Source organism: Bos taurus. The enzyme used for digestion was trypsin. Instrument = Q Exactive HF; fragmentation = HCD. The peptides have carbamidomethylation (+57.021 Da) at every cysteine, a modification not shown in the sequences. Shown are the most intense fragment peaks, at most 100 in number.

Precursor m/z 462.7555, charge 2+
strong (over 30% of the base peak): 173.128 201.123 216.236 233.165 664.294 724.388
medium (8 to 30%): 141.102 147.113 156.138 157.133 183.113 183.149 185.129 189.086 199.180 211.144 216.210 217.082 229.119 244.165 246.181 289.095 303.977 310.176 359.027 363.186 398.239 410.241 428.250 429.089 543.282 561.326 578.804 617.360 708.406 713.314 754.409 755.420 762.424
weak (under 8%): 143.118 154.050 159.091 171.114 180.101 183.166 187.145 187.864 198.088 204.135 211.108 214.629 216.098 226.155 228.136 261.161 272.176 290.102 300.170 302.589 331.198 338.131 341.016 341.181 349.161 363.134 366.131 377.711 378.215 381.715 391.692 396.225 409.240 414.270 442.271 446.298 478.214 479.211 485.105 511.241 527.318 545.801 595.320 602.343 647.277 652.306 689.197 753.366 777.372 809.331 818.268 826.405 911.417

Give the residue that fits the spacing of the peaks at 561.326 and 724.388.
A difference of 163.062 is observed; it matches tyrosine (Y), residue mass 163.063.

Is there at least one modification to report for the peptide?
No.

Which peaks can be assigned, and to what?
147.113 y1 | 173.128 a2 | 183.113 b2-H2O | 201.123 b2 | 246.181 y2 | 366.131 internal YDS | 446.298 y4 | 479.211 b4 | 561.326 y5 | 724.388 y6

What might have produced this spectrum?
1) SLYDSLVK (95%)

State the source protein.
Coiled-coil domain containing 88A (CCDC88A, F1MAY4), residues 1149 to 1156.

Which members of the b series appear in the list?
b2 and b4.

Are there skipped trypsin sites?
Count: 0.

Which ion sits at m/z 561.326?
m/z 561.326 = y5; the last 5 residues (DSLVK), charge 1+.